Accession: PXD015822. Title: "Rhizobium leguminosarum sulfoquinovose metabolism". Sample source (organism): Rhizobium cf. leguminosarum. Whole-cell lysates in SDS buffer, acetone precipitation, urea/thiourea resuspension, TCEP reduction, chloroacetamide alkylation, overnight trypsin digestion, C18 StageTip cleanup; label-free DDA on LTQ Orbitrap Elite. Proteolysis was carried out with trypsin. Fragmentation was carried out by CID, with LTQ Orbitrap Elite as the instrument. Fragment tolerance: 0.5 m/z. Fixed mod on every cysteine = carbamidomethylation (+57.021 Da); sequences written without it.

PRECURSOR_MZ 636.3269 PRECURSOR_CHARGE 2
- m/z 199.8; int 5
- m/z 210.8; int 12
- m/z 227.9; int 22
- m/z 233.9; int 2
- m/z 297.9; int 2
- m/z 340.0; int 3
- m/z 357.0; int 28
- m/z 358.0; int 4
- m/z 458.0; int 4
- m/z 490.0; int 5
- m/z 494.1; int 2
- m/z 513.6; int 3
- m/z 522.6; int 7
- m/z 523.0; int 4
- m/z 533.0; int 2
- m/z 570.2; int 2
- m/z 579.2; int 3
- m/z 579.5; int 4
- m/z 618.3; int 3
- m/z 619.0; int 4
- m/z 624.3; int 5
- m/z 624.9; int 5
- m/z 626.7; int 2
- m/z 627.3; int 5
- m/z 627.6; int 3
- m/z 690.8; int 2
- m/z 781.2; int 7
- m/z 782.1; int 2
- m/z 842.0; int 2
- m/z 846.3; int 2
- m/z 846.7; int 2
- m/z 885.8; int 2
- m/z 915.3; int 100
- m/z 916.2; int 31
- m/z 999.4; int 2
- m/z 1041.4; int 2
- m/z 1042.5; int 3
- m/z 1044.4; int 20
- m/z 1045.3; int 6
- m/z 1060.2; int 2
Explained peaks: 233.9 y2, 533.0 y5, 915.3 y9, 1044.4 y10, 522.6 y10^2, 579.2 y11^2, 227.9 b2, 357.0 b3, 210.8 b2-NH3, 340.0 b3-NH3, 494.1 b5-NH3, 199.8 a2, 627.3 p-H2O^2, 358.0 b3 M+1, 916.2 y9 M+1, 1045.3 y10 M+1
Likeliest peptide: NLEPGDLDAISK - 0.99
Precursor error: -1.0 ppm | Backbone bonds with an ion: 5 of 11 | Measured neutral mass: 1270.639 Da | Stretches of unproven order: P4-L7, D8-I10, S11-K12